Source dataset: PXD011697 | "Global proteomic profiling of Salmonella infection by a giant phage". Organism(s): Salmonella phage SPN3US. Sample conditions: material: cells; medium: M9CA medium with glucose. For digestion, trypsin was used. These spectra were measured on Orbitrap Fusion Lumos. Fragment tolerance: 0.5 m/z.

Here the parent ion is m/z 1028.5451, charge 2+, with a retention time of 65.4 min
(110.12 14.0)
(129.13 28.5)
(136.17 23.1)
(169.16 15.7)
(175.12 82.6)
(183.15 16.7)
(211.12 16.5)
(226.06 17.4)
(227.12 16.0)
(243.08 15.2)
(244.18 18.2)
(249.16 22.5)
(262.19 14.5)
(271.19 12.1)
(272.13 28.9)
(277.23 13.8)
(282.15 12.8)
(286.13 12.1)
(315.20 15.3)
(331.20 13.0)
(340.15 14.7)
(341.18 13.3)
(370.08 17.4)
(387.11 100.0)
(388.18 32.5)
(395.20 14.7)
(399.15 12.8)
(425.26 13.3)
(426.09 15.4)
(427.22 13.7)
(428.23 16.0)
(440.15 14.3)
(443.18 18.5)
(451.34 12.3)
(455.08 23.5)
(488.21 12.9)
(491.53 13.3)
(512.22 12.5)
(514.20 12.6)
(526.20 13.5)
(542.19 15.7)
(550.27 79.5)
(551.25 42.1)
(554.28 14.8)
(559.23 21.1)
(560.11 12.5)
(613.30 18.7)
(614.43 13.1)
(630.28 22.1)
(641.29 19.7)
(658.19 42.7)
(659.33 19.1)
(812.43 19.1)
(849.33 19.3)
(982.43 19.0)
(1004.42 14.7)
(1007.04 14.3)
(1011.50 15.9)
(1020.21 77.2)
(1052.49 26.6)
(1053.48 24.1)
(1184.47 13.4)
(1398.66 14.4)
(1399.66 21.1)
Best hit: RDDTAVPLLAPNQDVYLR - 99%
Theoretical neutral mass: 2055.0749 Da; Matched intensity: 45%; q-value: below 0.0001; Precursor neutral mass: 2055.076 Da; Order not shown by the fragments: R1-D2, P7-A10, P11-D14, Y16-L17
Explained peaks: 129.13 (a1); 136.17 (Y immonium); 175.12 (y1); 244.18 (a2); 272.13 (b2); 370.08 (b3-NH3); 387.11 (b3); 388.18 (b3 13C); 451.34 (y3); 488.21 (b4); 542.19 (b5-NH3); 550.27 (y4); 559.23 (b5); 630.28 (a6); 641.29 (b6-NH3); 658.19 (b6); 659.33 (b6 13C); 1004.42 (y8); 1052.49 (b10); 1398.66 (y12)